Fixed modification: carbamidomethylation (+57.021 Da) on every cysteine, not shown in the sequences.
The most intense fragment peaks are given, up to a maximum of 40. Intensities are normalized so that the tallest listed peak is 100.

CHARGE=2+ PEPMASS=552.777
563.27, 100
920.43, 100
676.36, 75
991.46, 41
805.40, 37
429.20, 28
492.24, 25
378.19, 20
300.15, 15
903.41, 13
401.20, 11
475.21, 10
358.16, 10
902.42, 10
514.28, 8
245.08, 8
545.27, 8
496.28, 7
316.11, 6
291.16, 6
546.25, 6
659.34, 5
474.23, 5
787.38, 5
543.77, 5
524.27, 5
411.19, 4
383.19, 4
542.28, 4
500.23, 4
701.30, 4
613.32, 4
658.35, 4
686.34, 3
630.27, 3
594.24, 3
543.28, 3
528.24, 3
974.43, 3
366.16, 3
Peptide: LADEIANSSGK (0.99)
Modified residues: none
Formula: C45H77N13O19
Bonds covered: 8 of 10
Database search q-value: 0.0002
Protein's organism: Homo sapiens
Measured neutral mass: 1103.539 Da
Specificity: one end was not made by the enzyme
Stretches of unproven order: S9-K11
Fragment annotation: 245.08: int(DE), 291.16: y3+, 300.15: b3+, 316.11: int(ADE), 358.16: int(DEI), 378.19: y4+, 401.20: a4+, 411.19: b4-H2O+, 429.20: b4+, 474.23: y5-H2O+, 475.21: y5-NH3+, 492.24: y5+, 514.28: a5+, 524.27: b5-H2O+, 542.28: b5+, 543.77: parent-H2O++, 545.27: y6-H2O+, 546.25: y6-NH3+, 563.27: y6+, 658.35: y7-H2O+, 659.34: y7-NH3+, 676.36: y7+, 805.40: y8+, 902.42: y9-H2O+, 903.41: y9-NH3+, 920.43: y9+, 974.43: y10-NH3+, 991.46: y10+

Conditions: organism=Homo sapiens. The sample: strain: NCI-H295R; treatment: control IgG pull-down; extract: immunoprecipitation. The digesting enzyme was trypsin. The instrument in this experiment was Bruker Daltonics timsTOF series.